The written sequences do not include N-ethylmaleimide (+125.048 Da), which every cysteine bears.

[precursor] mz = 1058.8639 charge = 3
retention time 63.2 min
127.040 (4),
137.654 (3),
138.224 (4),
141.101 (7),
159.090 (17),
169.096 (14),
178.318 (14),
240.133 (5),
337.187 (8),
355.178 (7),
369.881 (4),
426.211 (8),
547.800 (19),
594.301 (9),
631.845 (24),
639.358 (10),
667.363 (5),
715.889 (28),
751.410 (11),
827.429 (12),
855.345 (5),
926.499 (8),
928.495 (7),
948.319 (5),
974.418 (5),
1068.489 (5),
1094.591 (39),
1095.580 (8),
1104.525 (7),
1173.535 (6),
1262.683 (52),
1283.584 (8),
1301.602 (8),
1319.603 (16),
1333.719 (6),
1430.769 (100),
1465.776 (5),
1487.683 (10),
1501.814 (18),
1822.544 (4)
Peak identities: 1430.77 [y(15)] | 1262.68 [y(13)] | 1094.59 [y(11)] | 715.89 [y(15)^2+] | 631.85 [y(13)^2+] | 547.80 [y(11)^2+] | 1501.81 [y(16)] | 159.09 [imm W] | 1319.60 [b(14)] | 169.10 [int(PA)] | 827.43 [y(8)] | 751.41 [y(16)^2+] | 1487.68 [b(16)] | 639.36 [y(6)] | 594.30 [int(PAWAPA)] | 337.19 [int(APAP)] | 426.21 [int(PAWA)] | 1301.60 [b(14)-H2O] | 926.50 [y(9)] | 355.18 [int(PAW)] | 141.10 [int(PA-CO)] | 928.50 [y(19)^2+] | 1104.53 [b(12)] | 1333.72 [y(14)] | 1173.54 [b(13)-H2O] | 667.36 [y(14)^2+] | 240.13 [int(APA)]
Assignment: QGEATSGSTATLSQPAWAPAPAPAVSTPQPAAR
How sure: 90%
Next best: -
Formula: C137H216N40O47
Precursor error: -1.3 ppm
Precursor neutral mass: 3173.570 Da
Order not fixed by the main ion series: Q1-L12, S13-Q14, P15-A16, P21-A22, P23-A24, S26-T27, P28-R33

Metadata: Organisms in this study: Yarrowia lipolytica and Rhodotorula toruloides. Experimental condition: strain: IFO0880; material: cells; method: label-free data-dependent acquisition, Orbitrap Fusion Lumos. Protease used: trypsin. The fragments were produced by HCD.